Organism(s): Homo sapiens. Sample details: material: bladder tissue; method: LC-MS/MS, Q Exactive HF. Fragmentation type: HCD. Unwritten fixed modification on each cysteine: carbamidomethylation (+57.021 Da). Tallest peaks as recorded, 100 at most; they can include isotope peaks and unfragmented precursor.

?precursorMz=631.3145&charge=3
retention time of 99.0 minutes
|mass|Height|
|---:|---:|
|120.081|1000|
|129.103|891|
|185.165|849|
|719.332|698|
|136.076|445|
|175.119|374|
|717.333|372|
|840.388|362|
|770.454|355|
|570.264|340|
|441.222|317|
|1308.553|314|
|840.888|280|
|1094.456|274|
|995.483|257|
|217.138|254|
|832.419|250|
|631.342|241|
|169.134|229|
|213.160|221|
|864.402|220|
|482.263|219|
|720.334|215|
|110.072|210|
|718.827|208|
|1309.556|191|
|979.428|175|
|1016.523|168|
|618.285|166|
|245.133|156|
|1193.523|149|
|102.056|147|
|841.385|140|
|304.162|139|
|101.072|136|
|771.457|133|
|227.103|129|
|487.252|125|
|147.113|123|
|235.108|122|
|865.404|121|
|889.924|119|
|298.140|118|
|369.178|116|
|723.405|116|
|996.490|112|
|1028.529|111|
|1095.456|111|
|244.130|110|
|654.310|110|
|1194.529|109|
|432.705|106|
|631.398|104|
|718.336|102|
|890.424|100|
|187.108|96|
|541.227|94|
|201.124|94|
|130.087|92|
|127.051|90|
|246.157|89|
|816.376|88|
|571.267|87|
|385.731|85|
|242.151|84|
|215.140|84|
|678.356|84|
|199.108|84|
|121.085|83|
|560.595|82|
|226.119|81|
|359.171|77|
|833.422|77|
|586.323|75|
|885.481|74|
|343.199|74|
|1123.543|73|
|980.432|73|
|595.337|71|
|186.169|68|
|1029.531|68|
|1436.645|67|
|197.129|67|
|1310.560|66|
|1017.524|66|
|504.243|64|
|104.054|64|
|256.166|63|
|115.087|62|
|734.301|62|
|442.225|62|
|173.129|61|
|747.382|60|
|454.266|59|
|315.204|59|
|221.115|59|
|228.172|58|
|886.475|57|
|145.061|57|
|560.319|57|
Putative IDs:
  IVSGVKDVDDFFEHER | high
Mods: none | Elemental formula: C84H126N22O28 | Monoisotopic mass: 1890.9112 Da | Bonds covered: 13 of 15 | Protein: Sorting nexin-6 (SNX6, Q9UNH7) | Protein's organism: Homo sapiens | Order not shown by the fragments: S3-V5
Annotation:
120.08: Imm-F
185.17: a2
175.12: y1
717.33: y5
840.39: y14++
570.26: y4
441.22: y3
1308.55: y10
840.89: y14++ M+1
1094.46: y8
213.16: b2
864.40: y6
110.07: Imm-H
718.83: y11++
1309.56: y10 M+1
979.43: y7
1193.52: y9
102.06: Imm-E
841.39: y14++ M+2
304.16: y2
865.40: y6 M+1
889.92: y15++
1028.53: b10
1095.46: y8 M+1
244.13: int KD
1194.53: y9 M+1
432.71: y6++
718.34: y5 M+1
890.42: y15++ M+1
187.11: int VS
127.05: int SG-H2O
571.27: y4 M+1
121.09: Imm-F M+1
560.60: y14+++
359.17: y5++
343.20: int VKD
980.43: y7 M+1
186.17: a2 M+1
1029.53: b10 M+1
1436.65: y11
1310.56: y10 M+2
442.23: y3 M+1
221.12: y3++
228.17: int VK
145.06: int SG